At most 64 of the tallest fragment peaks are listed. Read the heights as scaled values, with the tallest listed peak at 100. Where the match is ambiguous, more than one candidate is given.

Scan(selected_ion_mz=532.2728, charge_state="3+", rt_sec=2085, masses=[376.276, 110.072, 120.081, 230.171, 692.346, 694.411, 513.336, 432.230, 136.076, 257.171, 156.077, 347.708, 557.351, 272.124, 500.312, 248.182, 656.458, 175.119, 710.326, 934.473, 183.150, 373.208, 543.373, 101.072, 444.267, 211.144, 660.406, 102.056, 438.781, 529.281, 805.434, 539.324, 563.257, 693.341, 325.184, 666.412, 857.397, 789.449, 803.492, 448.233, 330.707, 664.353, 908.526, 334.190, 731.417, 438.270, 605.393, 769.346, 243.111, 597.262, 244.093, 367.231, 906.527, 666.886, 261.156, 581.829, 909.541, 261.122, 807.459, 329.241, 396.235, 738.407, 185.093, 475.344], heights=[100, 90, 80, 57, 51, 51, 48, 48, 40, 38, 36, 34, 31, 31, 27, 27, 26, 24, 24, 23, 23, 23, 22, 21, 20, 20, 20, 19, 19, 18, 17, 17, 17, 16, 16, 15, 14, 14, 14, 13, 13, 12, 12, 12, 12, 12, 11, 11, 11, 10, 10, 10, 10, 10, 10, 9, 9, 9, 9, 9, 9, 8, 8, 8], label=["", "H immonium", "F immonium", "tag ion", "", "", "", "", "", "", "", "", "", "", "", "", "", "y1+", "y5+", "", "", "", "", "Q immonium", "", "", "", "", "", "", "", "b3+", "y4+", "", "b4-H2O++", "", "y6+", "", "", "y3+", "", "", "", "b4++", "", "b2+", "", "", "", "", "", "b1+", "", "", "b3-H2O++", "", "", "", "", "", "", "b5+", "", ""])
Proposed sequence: (+229.16)-HATQAFFDC(+57.02)LR (99%)
Mods: a TMT 6/10/11-plex tag on the N-terminus and carbamidomethylation on C9
Elemental formula: C68[13C]4H108N19[15N]O19S
Calculated monoisotopic mass: 1593.7925 Da
Error: +2.6 ppm
Intensity explained: 29%
Bonds covered: 9 of 10
Source protein: Dehydrogenase/reductase SDR family member 7B (Dhrs7b, Q5RJY4)
Organism: Rattus norvegicus

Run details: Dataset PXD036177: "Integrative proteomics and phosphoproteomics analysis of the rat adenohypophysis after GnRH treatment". Species of origin: Rattus norvegicus. Experimental condition: material: adenohypophysis; multiplexed conditions: negative control and GnRH (gonadorelin) treated. Protease for the digest: trypsin. Fragmentation: HCD; instrument: Q Exactive HF.